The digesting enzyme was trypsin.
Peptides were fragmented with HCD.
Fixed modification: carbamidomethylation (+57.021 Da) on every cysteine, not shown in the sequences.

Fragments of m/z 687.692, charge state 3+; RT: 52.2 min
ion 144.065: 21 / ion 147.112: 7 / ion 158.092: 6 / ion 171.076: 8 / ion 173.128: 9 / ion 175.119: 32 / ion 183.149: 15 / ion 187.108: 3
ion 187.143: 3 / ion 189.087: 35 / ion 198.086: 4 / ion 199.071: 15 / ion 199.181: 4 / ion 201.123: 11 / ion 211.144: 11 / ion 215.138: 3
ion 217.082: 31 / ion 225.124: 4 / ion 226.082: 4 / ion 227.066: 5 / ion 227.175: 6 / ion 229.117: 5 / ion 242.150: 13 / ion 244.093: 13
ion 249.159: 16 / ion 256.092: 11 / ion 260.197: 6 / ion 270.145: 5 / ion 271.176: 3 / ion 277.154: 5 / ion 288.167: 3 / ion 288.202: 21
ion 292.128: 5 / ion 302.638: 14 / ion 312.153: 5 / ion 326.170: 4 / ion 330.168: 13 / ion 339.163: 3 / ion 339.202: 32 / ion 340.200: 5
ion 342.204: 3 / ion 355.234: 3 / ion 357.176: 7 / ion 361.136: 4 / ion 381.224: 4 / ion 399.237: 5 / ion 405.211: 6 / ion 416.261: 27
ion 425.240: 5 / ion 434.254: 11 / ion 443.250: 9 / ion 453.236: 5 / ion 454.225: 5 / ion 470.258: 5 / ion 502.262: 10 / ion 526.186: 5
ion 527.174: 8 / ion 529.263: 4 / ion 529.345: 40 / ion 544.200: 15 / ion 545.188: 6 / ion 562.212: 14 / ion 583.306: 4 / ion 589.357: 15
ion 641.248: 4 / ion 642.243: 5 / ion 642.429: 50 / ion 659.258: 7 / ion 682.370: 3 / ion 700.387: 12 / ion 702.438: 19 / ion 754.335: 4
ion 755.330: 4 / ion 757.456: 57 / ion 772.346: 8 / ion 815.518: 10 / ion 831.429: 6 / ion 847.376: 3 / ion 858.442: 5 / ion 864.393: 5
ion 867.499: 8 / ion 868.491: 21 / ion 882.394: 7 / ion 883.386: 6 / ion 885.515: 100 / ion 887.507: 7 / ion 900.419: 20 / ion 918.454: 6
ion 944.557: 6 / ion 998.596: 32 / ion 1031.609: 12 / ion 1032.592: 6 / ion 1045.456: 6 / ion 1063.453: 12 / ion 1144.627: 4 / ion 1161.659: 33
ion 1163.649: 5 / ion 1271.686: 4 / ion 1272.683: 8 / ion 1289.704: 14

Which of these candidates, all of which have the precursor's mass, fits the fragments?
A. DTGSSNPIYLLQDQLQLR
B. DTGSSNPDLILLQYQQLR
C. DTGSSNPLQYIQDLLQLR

DTGSSNPLQYIQDLLQLR, candidate C. b and y ion matches: 10 for A, 7 for B and 14 for C.

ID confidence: 0.99
Peak identities: y1-NH3 158.09 | y1 175.12 | internal-PL-CO 183.15 | a2 189.09 | b2-H2O 199.07 | internal-LL-CO 199.18 | internal-DL-CO 201.12 | internal-PL 211.14 | b2 217.08 | internal-LL 227.18 | internal-DL 229.12 | internal-LQ 242.15 | internal-QD 244.09 | internal-YI-CO 249.16 | b3-H2O 256.09 | y2-NH3 271.18 | internal-YI 277.15 | y2 288.20 | internal-QY 292.13 | internal-PLQ 339.20 | internal-DLL 342.20 | internal-LLQ 355.23 | internal-IQD 357.18 | b4 361.14 | y3-NH3 399.24 | internal-LQY 405.21 | y3 416.26 | y7-H2O^2 434.25 | internal-IQDL 470.26 | internal-PLQY 502.26 | y4 529.35 | b6-H2O 544.20 | b6-NH3 545.19 | b6 562.21 | b7-H2O 641.25 | b7-NH3 642.24 | y5 642.43 | b7 659.26 | b8-H2O 754.34 | y6 757.46 | b8 772.35 | y7-H2O 867.50 | y7-NH3 868.49 | b9-H2O 882.39 | b9-NH3 883.39 | y7 885.52 | y8 998.60 | b10-H2O 1045.46 | y9-NH3 1144.63 | y9 1161.66 | y10-NH3 1272.68
Likely interfering peptide: KEELTVMSISEIISELLK (3+), giving y1 147.11 | y2 260.20 | y5 589.36 | b6 700.39 | y6 702.44 | y7 815.52 | b7 831.43 | b8 918.45